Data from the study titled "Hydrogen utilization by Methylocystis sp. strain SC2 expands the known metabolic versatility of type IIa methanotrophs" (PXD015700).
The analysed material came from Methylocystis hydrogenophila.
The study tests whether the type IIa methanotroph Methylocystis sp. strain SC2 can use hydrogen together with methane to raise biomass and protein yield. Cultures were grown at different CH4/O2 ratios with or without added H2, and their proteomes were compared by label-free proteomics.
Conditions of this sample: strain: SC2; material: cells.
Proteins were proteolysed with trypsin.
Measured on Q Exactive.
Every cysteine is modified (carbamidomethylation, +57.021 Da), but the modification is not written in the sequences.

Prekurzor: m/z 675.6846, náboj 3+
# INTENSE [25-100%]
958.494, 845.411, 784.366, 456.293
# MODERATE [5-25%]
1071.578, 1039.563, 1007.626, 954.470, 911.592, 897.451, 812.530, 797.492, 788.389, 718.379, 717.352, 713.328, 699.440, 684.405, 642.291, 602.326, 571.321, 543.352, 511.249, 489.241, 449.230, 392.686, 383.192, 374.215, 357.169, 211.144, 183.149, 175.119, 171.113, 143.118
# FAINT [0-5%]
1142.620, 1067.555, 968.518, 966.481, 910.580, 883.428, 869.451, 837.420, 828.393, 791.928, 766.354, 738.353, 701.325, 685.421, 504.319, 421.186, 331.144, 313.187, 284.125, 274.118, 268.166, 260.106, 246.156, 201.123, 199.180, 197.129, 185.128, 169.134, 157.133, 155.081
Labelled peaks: a2 at 143.118; int. AL-CO at 157.133; int. VP-CO at 169.134; b2 at 171.113; y1 at 175.119; int. AL at 185.128; int. VP at 197.129; y2 at 246.156; int. GAM at 260.106; b3 at 268.166; int. GAMA at 331.144; y3 at 374.215; int. PVGE at 383.192; y4 at 489.241; int. PVGEGA at 511.249; y5 at 602.326; y6 at 717.352; y7 at 788.389; y8 at 845.411; b10 at 883.428; b11 at 954.470; y9 at 958.494; a12 at 1039.563; b12 at 1067.555; y10 at 1071.578; y11 at 1142.620
Ranking: {"AVPVGEGAMAALLGADLDQAR": 0.99}
Modified residues: none; Calculated mass: 2024.0361 Da; Mass error: -2.0 ppm; Bonds covered: 13 of 20; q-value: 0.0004; Neutral mass: 2024.032 Da; Order not shown by the fragments: A1-V2, V4-A10